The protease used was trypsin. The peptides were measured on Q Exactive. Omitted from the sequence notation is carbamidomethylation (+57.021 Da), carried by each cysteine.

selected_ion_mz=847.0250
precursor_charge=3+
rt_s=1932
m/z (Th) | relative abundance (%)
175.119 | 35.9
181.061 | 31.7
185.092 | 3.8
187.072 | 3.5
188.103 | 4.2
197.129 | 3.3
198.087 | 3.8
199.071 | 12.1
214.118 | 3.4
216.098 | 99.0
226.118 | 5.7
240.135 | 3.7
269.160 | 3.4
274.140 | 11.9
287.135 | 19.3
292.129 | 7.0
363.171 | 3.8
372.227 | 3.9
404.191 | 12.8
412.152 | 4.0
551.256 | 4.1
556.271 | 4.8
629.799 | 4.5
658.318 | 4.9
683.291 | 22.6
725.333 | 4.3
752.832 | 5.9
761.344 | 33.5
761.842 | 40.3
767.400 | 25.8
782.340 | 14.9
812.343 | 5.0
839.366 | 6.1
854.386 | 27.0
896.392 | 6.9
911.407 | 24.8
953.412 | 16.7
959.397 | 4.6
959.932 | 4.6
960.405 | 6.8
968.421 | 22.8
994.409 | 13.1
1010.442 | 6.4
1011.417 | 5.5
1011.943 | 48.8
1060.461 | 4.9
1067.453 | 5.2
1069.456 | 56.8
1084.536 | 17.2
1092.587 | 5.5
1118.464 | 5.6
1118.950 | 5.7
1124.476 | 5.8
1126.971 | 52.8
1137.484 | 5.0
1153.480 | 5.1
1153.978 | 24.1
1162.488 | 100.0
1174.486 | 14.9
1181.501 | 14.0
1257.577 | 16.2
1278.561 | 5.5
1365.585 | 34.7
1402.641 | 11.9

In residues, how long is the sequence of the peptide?
A total of 27 residues.

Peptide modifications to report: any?
None to report.

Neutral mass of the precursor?
Take the m/z, subtract 1.00728, multiply what remains by 3, and you get 2538.053 Da.

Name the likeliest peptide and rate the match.
SQADDSNNWRPSGGGGGGGGSSFGGDR [0.99]

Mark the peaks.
{"1162.488": "y(25)²⁺", "216.098": "b(2)", "1069.456": "y(23)²⁺", "1126.971": "y(24)²⁺", "1011.943": "y(22)²⁺", "761.842": "y(18)²⁺ 13C", "175.119": "y(1)", "1365.585": "y(17)", "761.344": "y(18)²⁺", "854.386": "y(19)²⁺", "911.407": "y(20)²⁺", "1153.978": "y(25)-NH3²⁺", "968.421": "y(21)²⁺", "683.291": "y(17)²⁺", "287.135": "b(3)", "953.412": "y(11)", "1174.486": "b(10)", "782.340": "y(8)", "1181.501": "y(15)", "404.191": "y(4)", "199.071": "b(2)-NH3", "292.129": "internal-SFG", "896.392": "y(10)", "1010.442": "y(12)", "839.366": "y(9)", "752.832": "y(18)-NH3²⁺", "1124.476": "y(14)", "1118.464": "y(24)-NH3²⁺", "1067.453": "y(13)", "1153.480": "y(25)-H2O²⁺", "1060.461": "y(23)-H2O²⁺", "725.333": "y(7)", "188.103": "a(2)", "551.256": "y(5)", "198.087": "b(2)-H2O", "363.171": "y(7)²⁺", "185.092": "internal-PS", "187.072": "internal-AD"}

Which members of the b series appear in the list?
b2, b3 and b10.

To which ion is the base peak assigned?
m/z 1162.488 is y(25)²⁺: the last 25 residues (ADDSNNWRPSGGGGGGGGSSFGGDR), charge 2+.

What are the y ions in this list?
y1, y4, y5, y7, y8, y9, y10, y11, y12, y13, y14, y15, y17, y18, y19, y20, y21, y22, y23, y24 and y25.